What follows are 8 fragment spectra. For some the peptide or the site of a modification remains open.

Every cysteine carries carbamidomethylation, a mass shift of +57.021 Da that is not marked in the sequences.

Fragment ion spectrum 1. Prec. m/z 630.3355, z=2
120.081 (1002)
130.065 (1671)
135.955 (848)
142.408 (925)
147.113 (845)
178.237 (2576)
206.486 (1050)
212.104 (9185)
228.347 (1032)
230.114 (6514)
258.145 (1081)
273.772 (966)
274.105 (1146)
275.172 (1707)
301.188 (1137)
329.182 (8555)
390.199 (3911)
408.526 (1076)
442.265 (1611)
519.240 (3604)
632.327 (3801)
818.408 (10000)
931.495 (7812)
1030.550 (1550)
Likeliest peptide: [Carbamyl]-SVVLWLEDQK (90%)
Monoisotopic mass: 1258.6558 Da
Measured neutral mass: 1258.656 Da
Interpreted peaks:
y6: 818.408
b2-18: 212.104
b3: 329.182
y7: 931.495
b2: 230.114
y3: 390.199
y5: 632.327
y4: 519.240
y2: 275.172
b4: 442.265
y8: 1030.550
a3: 301.188
y2-17: 258.145
y1: 147.113

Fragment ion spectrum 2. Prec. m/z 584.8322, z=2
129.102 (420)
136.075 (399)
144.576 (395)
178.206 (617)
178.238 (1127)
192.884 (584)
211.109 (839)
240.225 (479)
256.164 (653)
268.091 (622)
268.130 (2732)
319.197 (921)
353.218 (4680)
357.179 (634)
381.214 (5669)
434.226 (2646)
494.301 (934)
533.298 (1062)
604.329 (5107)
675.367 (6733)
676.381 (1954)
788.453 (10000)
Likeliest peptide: ID[Dehydrated]GILAAVDATK (85%)
Monoisotopic mass: 1167.6499 Da
Measured neutral mass: 1167.650 Da
Interpreted peaks:
y8: 788.453
y7: 675.367
b4: 381.214
y6: 604.329
a4: 353.218
b3: 268.130
y4: 434.226
y5: 533.298
b5: 494.301
y3: 319.197
b2: 211.109
int LAA: 256.164
int AAVD: 357.179
y1-18: 129.102

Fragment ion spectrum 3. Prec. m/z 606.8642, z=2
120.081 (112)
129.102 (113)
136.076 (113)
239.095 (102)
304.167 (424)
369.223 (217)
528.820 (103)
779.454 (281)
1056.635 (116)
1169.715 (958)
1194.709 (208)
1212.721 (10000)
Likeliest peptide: [Carbamyl]-IFLASIRPPR (40%)
Measured neutral mass: 1211.714 Da
Interpreted peaks:
prec: 1212.721
b2: 304.167
y7-17: 779.454
y3: 369.223
y9: 1056.635
a1: 129.102
immonium F: 120.081
y9(2+): 528.820

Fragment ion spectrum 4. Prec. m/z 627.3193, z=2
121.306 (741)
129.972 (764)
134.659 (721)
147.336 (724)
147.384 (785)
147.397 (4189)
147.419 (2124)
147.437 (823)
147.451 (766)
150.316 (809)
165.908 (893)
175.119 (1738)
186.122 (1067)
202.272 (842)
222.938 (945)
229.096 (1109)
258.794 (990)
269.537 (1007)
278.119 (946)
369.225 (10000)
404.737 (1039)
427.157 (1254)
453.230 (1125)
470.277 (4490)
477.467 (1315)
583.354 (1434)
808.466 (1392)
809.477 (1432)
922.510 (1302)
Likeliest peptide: ESNGGPQLTPPR via the M+1 peak (99%)
Monoisotopic mass: 1251.6208 Da
Measured neutral mass: 1252.624 Da (M+1 peak)
Interpreted peaks:
y3: 369.225
y1: 175.119
y5: 583.354
y7: 808.466
y9: 922.510
b5-18: 427.157
y7(2+): 404.737

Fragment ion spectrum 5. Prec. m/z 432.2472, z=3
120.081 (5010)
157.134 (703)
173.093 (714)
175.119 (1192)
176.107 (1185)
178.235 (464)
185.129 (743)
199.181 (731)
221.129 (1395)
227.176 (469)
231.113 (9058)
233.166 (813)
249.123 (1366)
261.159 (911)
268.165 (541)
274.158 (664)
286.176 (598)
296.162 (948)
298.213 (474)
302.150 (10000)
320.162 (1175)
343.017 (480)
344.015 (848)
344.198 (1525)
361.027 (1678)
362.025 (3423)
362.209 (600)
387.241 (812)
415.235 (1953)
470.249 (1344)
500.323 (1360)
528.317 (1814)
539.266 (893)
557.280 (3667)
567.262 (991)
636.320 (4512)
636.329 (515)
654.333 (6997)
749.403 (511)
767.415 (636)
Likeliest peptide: no reliable match
Measured neutral mass: 1293.720 Da

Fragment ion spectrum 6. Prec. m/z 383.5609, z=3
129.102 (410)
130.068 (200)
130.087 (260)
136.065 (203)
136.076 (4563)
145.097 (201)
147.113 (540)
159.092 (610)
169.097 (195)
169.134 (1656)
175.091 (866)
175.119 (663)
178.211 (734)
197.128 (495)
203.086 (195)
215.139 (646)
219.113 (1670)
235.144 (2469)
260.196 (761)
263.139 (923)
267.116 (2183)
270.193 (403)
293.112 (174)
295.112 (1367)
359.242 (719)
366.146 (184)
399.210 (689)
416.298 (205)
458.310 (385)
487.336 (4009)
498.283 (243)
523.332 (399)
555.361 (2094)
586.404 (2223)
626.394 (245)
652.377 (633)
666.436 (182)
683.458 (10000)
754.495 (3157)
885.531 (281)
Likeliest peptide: VYMAPVALRK via the M+1 peak (99%)
Monoisotopic mass: 1146.6583 Da
Measured neutral mass: 1147.661 Da (M+1 peak)
Interpreted peaks:
y6: 683.458
immonium Y: 136.076
y4: 487.336
y7: 754.495
a2: 235.144
y5: 586.404
int YM-28: 267.116
int PV-28: 169.134
int YM: 295.112
b2: 263.139
int MA-28: 175.091
y1: 147.113
int PV: 197.128
y1-18: 129.102
int LR: 270.193
y8: 885.531
y1-17: 130.087
y3: 416.298
int MA: 203.086
int AP: 169.097
int YMA: 366.146
y6-17: 666.436

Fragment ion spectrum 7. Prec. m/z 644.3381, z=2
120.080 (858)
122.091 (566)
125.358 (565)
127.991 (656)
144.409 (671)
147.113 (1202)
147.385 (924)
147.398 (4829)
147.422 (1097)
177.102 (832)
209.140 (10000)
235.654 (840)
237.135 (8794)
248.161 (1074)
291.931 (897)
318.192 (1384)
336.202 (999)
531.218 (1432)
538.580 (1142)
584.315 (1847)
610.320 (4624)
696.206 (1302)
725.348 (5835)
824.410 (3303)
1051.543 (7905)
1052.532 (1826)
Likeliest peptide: HVVQVN[Deamidated]TNFTK (95%)
Monoisotopic mass: 1286.6619 Da
Measured neutral mass: 1286.662 Da
Interpreted peaks:
a2: 209.140
b2: 237.135
y9: 1051.543
y6: 725.348
y5: 610.320
y7: 824.410
b3-18: 318.192
y1: 147.113
y2: 248.161
b3: 336.202
immonium F: 120.080

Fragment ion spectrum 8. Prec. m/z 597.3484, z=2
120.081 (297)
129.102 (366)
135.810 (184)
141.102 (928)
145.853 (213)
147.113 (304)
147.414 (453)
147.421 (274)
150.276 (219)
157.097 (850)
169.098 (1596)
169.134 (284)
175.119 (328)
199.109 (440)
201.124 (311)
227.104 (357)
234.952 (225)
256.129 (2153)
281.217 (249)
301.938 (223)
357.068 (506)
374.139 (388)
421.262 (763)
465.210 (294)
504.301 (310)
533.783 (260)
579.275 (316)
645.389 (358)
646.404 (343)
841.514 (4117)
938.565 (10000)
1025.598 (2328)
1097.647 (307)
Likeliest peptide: PASPPVGSLGAIK (90%)
Monoisotopic mass: 1192.6816 Da
Measured neutral mass: 1192.682 Da
Interpreted peaks:
y10: 938.565
y9: 841.514
y11: 1025.598
b3: 256.129
b2: 169.098
a2: 141.102
int VG: 157.097
y9(2+): 421.262
y1-18: 129.102
y7: 645.389
int SL: 201.124
y11-18(2+): 504.301
y1: 147.113

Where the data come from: Species listed for the study: Spodoptera frugiperda and Trichoplusia ni. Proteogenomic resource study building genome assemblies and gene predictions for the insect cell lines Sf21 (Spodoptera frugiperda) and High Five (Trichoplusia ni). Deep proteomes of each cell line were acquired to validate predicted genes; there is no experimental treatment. For digestion, trypsin was used. The software merged each recognised isotope cluster into one peak at charge 1.